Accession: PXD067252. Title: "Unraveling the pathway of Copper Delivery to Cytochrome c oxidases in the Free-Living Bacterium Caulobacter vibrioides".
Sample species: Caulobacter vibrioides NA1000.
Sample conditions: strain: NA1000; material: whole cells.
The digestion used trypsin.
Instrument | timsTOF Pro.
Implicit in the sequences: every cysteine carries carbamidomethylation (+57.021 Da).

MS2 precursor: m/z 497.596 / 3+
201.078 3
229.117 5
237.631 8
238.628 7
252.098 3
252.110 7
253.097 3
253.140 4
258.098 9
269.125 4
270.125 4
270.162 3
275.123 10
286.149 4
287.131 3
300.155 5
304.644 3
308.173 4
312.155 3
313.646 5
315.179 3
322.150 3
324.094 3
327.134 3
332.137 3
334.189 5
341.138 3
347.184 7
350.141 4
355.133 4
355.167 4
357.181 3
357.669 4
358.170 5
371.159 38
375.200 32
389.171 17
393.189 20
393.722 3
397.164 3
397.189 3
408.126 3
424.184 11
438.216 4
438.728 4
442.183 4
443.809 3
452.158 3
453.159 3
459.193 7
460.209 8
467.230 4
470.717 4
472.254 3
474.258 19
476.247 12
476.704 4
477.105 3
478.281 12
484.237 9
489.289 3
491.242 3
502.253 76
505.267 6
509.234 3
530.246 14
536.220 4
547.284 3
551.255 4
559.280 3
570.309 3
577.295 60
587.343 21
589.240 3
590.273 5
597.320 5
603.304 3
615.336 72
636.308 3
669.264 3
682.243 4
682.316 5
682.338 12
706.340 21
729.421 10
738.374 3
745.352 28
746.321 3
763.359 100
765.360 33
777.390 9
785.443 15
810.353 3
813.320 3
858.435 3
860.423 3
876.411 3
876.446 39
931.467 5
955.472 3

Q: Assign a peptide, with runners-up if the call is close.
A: HHNLLIGETTAER
Assignment confidence: 99%

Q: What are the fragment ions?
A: 375.200 y3+ | 476.247 y4+ | 238.628 y4++ | 577.295 y5+ | 706.340 y6+ | 763.359 y7+ | 876.446 y8+ | 438.728 y8++ | 275.123 b2+ | 389.171 b3+ | 502.253 b4+ | 615.336 b5+ | 308.173 b5++ | 785.443 b7+ | 286.149 y2-H2O+ | 358.170 y3-NH3+ | 559.280 y5-H2O+ | 745.352 y7-H2O+ | 858.435 y8-H2O+ | 371.159 b3-H2O+ | 484.237 b4-H2O+ | 597.320 b5-H2O+ | 474.258 a4+ | 587.343 a5+ | 252.110 internal-HN | 300.155 internal-IGE | 478.281 internal-HNLL

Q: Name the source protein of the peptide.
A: Cell shape-determining protein MreB (mreB, A0A0H3C7V4), residues 202 to 214.

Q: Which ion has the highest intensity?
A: m/z 763.359 represents y7+, namely the last 7 residues (GETTAER), charge 1+.

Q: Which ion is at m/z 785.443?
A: The signal at m/z 785.443 is annotated b7+: the first 7 residues (HHNLLIG), charge 1+.

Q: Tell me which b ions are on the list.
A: b2, b3, b4, b5 and b7.